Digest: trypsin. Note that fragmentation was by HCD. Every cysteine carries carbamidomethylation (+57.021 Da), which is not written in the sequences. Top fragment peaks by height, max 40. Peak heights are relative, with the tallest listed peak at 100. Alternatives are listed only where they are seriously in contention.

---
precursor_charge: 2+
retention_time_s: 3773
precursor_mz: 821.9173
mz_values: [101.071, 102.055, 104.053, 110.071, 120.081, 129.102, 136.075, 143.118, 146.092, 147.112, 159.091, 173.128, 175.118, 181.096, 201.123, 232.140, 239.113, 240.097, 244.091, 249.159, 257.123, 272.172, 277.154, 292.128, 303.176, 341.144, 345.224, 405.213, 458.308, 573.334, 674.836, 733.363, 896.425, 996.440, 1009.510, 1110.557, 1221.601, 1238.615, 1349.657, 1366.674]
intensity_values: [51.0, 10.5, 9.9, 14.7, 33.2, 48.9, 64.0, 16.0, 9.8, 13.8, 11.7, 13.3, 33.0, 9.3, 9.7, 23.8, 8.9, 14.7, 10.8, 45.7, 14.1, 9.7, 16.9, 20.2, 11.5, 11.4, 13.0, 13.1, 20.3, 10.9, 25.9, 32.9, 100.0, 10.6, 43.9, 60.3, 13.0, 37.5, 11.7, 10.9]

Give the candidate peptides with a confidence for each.
LYQQTIYCDILGR (99%)

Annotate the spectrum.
[(896.425, "y7+"), (136.075, "Y immonium"), (1110.557, "y9+"), (101.071, "Q immonium"), (249.159, "a2+"), (1009.510, "y8+"), (1238.615, "y10+"), (175.118, "y1+"), (733.363, "y6+"), (674.836, "y11-H2O++"), (232.140, "y2+"), (458.308, "y4+"), (292.128, "int. YQ"), (277.154, "b2+"), (257.123, "int. QQ"), (405.213, "b3+"), (345.224, "y3+"), (1349.657, "y11-NH3+"), (573.334, "y5+"), (1366.674, "y11+")]

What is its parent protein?
Hydrocephalus-inducing protein homolog (HYDIN, Q4G0P3), residues 432 to 444.

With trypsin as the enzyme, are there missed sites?
No site was missed.

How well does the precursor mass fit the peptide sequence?
Theoretical m/z = 821.9165, thus error = +1.0 ppm.

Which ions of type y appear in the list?
y1, y2, y3, y4, y5, y6, y7, y8, y9, y10 and y11.